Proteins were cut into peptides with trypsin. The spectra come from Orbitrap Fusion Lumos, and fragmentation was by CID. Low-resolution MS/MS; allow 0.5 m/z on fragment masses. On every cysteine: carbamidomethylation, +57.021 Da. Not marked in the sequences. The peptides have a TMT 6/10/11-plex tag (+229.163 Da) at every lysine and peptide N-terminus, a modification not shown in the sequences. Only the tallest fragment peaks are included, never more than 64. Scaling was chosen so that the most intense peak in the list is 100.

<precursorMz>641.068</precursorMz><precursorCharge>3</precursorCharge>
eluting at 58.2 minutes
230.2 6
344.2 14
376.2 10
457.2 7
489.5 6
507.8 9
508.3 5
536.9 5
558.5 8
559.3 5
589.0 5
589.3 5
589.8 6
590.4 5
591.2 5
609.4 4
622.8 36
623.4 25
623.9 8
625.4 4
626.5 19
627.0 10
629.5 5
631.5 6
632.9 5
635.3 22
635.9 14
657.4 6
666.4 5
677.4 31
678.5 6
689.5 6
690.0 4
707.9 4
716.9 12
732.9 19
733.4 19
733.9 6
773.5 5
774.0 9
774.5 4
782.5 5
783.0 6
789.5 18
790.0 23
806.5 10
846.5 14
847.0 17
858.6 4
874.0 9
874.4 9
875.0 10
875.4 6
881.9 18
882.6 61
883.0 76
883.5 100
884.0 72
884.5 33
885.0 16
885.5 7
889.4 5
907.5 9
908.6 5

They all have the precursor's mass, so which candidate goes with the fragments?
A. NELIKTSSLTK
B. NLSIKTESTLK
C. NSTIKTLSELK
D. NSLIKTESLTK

B. In terms of matched b and y ions, the counts are 8 for A, 19 for B, 7 for C and 15 for D.

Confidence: high
Fragment annotation: 344.2 -> b1, 376.2 -> y1, 457.2 -> b2, 489.5 -> y2, 507.8 -> b5^2, 558.5 -> b6^2, 590.4 -> y3, 622.8 -> b7^2, 632.9 -> y7^2, 635.3 -> precursor-H2O^3, 657.4 -> b4, 666.4 -> b8^2, 677.4 -> y4, 678.5 -> y4 isotope, 689.5 -> y8^2, 716.9 -> b9^2, 733.4 -> y9^2, 774.0 -> b10^2, 790.0 -> y10^2, 806.5 -> y5, 907.5 -> y6, 908.6 -> y6 isotope